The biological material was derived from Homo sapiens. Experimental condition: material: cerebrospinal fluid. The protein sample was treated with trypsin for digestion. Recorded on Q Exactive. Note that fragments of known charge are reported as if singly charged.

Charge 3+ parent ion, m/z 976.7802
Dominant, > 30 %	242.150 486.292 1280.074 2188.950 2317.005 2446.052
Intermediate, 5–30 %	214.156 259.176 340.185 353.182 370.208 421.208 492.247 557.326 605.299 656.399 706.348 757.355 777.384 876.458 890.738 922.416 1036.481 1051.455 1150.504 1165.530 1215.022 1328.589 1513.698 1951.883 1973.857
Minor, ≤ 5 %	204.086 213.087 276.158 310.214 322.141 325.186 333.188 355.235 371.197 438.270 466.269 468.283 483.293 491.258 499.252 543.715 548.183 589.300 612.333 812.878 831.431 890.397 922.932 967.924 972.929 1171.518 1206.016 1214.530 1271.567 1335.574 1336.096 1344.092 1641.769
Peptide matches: {"GALQIEQSEESDQGKYEC[Carbamidomethyl]VATNSAGTR": 0.99}
Modifications: carbamidomethylation on C18 | Chemical formula: C118H190N36O49S | Calculated mass: 2927.3203 Da | Error: -0.5 ppm | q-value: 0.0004 | Protein: Receptor-type tyrosine-protein phosphatase delta (PTPRD, P23468) | Position in protein: 190-216 | Neutral mass: 2927.319 Da | Stretches of unproven order: G1-L3, S11-D12, G14-K15, S23-A24, G25-R27
Matched peaks:
214.156: a3
242.150: b3
333.188: y3
353.182: b4-NH3
355.235: int LQI
370.208: b4
421.208: int KYE
466.269: b5-NH3
483.293: b5
491.258: y5
499.252: int QIEQ
605.299: y6
612.333: b6
706.348: y7
757.355: y14^2
777.384: y8
812.878: y15-NH3^2
876.458: y9
922.416: y17^2
1036.481: y10
1051.455: y19^2
1150.504: y21-NH3^2
1165.530: y11
1214.530: y22-H2O^2
1215.022: y22-NH3^2
1271.567: y23-NH3^2
1280.074: y23^2
1328.589: y12
1335.574: y24-NH3^2
1344.092: y24^2
1513.698: y14
1641.769: y15
2188.950: y20
2317.005: y21
2446.052: y22